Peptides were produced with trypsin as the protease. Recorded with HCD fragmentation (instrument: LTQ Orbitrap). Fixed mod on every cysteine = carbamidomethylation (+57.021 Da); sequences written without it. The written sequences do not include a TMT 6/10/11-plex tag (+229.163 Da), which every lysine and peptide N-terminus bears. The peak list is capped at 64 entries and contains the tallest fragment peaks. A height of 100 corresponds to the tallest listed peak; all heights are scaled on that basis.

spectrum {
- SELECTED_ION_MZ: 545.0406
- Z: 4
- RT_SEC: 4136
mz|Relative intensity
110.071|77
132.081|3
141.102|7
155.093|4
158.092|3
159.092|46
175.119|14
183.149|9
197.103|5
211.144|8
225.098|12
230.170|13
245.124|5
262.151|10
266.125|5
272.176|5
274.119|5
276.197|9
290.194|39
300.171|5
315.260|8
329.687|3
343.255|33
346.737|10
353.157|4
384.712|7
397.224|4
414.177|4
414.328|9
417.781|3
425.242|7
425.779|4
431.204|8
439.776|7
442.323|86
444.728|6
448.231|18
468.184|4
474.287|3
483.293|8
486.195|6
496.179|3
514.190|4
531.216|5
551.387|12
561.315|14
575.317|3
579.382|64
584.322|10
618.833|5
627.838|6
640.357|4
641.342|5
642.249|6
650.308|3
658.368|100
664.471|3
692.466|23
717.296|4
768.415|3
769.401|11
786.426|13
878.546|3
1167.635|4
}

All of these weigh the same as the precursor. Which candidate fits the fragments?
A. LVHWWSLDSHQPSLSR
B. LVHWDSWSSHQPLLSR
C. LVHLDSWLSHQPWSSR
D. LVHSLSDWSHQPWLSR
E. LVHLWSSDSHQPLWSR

E, i.e. LVHLWSSDSHQPLWSR. Matched b and y ions per candidate: 6 for A, 6 for B, 8 for C, 13 for D and 20 for E.

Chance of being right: 99%
Marked peaks: H immonium (110.071) | y1-NH3 (158.092) | W immonium (159.092) | y1 (175.119) | int PL-CO (183.149) | int SH-CO (197.103) | int PL (211.144) | int SH (225.098) | tag ion (230.170) | y2-NH3 (245.124) | y2 (262.151) | int HQ (266.125) | int LW-CO (272.176) | int WS (274.119) | b3++ (290.194) | int LW (300.171) | a1 (315.260) | y5++ (329.687) | b1 (343.255) | b4++ (346.737) | int SHQ (353.157) | y6-H2O++ (384.712) | int PLW (397.224) | a2 (414.328) | y3-NH3 (431.204) | b5++ (439.776) | b2 (442.323) | y3 (448.231) | int DSHQ (468.184) | b6-H2O++ (474.287) | b6++ (483.293) | a3 (551.387) | y4 (561.315) | b8-H2O++ (575.317) | b3 (579.382) | b8++ (584.322) | b9-H2O++ (618.833) | b9++ (627.838) | y5-H2O (640.357) | y5-NH3 (641.342) | y11++ (650.308) | y5 (658.368) | a4 (664.471) | b4 (692.466) | y6-H2O (768.415) | y6-NH3 (769.401) | y6 (786.426) | b5 (878.546) | b8 (1167.635)